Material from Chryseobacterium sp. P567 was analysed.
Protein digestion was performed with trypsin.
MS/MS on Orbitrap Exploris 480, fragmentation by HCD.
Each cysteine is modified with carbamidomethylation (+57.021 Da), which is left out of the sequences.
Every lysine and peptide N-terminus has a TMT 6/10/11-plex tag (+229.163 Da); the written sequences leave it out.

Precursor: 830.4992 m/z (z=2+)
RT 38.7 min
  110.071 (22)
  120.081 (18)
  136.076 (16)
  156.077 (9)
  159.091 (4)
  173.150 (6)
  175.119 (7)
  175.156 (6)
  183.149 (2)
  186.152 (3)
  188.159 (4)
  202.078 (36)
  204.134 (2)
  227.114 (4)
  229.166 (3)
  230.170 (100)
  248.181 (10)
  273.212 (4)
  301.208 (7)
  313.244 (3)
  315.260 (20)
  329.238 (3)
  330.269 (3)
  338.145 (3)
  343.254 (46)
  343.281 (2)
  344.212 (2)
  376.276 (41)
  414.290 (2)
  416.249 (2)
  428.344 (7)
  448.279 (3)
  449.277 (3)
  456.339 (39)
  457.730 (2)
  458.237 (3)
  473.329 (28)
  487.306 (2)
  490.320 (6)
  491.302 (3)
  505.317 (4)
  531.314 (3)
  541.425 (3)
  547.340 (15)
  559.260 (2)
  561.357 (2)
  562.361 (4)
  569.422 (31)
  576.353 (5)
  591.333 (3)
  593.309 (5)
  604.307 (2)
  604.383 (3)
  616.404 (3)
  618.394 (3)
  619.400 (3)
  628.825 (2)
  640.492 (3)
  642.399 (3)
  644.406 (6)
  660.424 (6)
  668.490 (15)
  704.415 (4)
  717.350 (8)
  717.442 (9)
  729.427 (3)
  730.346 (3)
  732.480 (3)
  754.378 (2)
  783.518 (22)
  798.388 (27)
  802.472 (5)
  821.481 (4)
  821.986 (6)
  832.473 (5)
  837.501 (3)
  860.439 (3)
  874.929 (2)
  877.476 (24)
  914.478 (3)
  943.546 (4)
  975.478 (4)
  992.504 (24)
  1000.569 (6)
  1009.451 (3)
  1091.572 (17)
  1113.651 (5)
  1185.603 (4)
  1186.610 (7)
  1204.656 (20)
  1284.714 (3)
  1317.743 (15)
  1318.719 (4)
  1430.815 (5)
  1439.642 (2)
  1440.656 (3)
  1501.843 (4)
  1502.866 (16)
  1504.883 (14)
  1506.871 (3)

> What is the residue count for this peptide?
11 residues long.

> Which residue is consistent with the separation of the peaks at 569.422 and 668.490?
The distance between the peaks is 99.068, which fits the residue mass of valine (V), 99.068.

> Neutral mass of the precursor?
Computed: 1658.984 Da. Method: (m/z − 1.00728) × 2.

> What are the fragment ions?
376.276  y_1 +K
490.320  y_2 +N
547.340  y_3 +G
660.424  y_4 +L
717.442  y_5 +G
877.476  y_6 +C
992.504  y_7 +D
1091.572  y_8 +V
1204.656  y_9 +L
1317.743  y_10 +I
343.254  b_1 +L
456.339  b_2 +I
569.422  b_3 +L
668.490  b_4 +V
783.518  b_5 +D
943.546  b_6 +C
1000.569  b_7 +G
1113.651  b_8 +L
1284.714  b_10 +GN
975.478  y_7-NH3
315.260  a_1
428.344  a_2
541.425  a_3
640.492  a_4
821.986  precursor-NH3++
230.170  tag ion

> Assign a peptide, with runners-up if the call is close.
LILVDCGLGNK
Match confidence: 0.99

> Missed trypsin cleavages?
No.

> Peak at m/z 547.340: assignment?
m/z 547.340 is due to y_3, that is, the last 3 residues (GNK), charge 1+.

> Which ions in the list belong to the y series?
y1, y2, y3, y4, y5, y6, y7, y8, y9 and y10.